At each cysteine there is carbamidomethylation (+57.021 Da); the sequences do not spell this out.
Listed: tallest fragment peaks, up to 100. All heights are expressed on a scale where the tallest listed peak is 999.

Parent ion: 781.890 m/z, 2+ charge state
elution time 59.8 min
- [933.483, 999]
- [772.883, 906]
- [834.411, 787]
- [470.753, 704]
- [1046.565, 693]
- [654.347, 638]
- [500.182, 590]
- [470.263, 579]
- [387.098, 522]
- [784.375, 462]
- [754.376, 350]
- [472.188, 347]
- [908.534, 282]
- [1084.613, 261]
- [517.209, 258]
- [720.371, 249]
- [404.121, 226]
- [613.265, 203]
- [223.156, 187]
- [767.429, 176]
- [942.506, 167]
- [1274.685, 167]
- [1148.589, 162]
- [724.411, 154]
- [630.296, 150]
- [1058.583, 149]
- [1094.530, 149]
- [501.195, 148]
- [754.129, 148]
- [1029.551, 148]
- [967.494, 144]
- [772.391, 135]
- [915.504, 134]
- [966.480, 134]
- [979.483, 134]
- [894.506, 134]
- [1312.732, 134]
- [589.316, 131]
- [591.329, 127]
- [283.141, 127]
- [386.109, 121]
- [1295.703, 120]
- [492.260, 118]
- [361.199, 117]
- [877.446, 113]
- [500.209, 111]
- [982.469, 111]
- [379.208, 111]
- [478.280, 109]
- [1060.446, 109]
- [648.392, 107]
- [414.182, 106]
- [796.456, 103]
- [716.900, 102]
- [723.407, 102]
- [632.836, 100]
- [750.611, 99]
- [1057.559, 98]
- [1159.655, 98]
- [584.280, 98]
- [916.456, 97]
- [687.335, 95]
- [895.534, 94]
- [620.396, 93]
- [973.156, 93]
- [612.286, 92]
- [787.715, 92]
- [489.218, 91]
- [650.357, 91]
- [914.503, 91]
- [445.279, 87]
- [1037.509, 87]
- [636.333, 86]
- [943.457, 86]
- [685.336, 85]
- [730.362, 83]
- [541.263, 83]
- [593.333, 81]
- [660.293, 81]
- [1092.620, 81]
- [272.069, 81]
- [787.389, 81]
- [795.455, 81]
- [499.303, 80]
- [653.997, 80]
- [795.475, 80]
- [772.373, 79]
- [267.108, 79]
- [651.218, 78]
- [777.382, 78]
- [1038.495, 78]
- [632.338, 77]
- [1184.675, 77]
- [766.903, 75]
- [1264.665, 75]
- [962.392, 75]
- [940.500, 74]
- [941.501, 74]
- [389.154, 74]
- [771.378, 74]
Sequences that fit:
1) QCDIIVNEVSMVR: confident
Theoretical neutral mass: 1561.7592 Da
Share of listed intensity explained: 37%
Cleavages seen: 8 of 12
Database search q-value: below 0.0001
Source protein: DNA-directed RNA polymerase subunit beta (BJG266_LOCUS27788, A0A814AAW6)
Neutral mass: 1561.765 Da
Order taken from the database: Q1-C2, S10-R13
Peak labels:
* 272.069 = b2-NH3
* 386.109 = b3-H2O
* 387.098 = b3-NH3
* 404.121 = b3
* 492.260 = y4
* 500.182 = b4-NH3
* 517.209 = b4
* 591.329 = y5
* 612.286 = b5-H2O
* 613.265 = b5-NH3
* 630.296 = b5
* 720.371 = y6
* 772.883 = parent-H2O²⁺
* 834.411 = y7
* 916.456 = y8-NH3
* 933.483 = y8
* 1029.551 = y9-NH3
* 1046.565 = y9
* 1159.655 = y10
* 1274.685 = y11
Another precursor seems to contribute: IPENSIILFHACAHNPTGVDPRPEQWK (4+), giving b5 541.263, b6 654.347, b7 767.429, y7 940.500

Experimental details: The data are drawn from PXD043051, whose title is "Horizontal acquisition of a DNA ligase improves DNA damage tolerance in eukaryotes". Sample source (organism): Adineta vaga. Recorded for this sample: material: whole animal soluble protein extract. Cleavage enzyme: trypsin. Data acquired on timsTOF Pro.